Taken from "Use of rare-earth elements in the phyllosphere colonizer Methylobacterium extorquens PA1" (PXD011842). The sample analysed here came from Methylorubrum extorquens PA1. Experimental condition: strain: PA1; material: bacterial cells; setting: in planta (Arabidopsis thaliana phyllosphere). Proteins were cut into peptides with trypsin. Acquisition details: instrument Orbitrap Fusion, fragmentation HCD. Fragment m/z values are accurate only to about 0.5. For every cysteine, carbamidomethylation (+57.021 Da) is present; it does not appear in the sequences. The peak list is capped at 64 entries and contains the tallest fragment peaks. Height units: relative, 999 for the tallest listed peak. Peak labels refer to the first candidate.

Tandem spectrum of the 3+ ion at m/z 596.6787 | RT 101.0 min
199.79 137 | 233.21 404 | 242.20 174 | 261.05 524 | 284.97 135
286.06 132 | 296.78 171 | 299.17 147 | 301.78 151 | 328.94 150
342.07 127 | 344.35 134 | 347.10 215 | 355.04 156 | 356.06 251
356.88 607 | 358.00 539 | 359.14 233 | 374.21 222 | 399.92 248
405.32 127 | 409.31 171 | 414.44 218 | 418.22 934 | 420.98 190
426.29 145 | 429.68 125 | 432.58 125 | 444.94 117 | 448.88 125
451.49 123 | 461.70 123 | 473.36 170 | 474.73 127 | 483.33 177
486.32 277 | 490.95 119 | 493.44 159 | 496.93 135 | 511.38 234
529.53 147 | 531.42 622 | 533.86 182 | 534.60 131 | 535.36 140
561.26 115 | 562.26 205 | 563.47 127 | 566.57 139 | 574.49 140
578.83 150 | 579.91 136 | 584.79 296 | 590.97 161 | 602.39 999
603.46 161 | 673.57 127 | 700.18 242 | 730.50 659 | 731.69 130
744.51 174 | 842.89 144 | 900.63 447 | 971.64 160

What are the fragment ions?
347.10: y3, 418.22: y4, 531.42: y5, 602.39: y6, 730.50: y7, 900.63: y9, 971.64: y10, 486.32: y10 2+, 261.05: b2, 374.21: b3, 562.26: b5, 444.94: b9 2+, 473.36: b10 2+, 233.21: a2, 590.97: prec-H2O 3+, 603.46: y6 isotope, 731.69: y7 isotope

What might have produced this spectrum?
1. IFIMGVGVAGLQAIATAR 0.99